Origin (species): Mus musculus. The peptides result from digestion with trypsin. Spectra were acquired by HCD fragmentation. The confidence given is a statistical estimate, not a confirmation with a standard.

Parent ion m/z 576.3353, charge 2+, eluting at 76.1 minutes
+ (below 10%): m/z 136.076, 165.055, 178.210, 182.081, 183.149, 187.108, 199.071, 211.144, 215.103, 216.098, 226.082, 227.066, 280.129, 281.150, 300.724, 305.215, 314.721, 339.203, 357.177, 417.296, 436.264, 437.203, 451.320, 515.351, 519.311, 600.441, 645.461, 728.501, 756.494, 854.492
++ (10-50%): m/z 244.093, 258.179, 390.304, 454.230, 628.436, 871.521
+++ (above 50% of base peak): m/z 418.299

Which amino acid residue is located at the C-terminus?
The residue is tyrosine (Y).

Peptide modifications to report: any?
Yes. Modification(s): a TMTpro tag on the N-terminus.

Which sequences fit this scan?
1) (+304.21)-LPLQDVY 0.99

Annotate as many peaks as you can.
y1+: 182.081
y2+: 281.150
b1+: 418.299
b2+: 515.351
b3+: 628.436
b4+: 756.494
b5+: 871.521
b5-NH3+: 854.492
a1+: 390.304
a3+: 600.441
a4+: 728.501
int(PL-CO): 183.149
int(DV-CO): 187.108
int(PL): 211.144
int(DV): 215.103
int(QD-CO): 216.098
int(QD): 244.093
int(PLQ): 339.203
int(LQD): 357.177
int(PLQD): 454.230
imm(Y): 136.076
whole tag: 305.215

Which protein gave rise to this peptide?
Elongation factor 1-alpha 1 (Eef1a1, P10126), residues 248 to 254 (not unique: other genes encoding it, 1).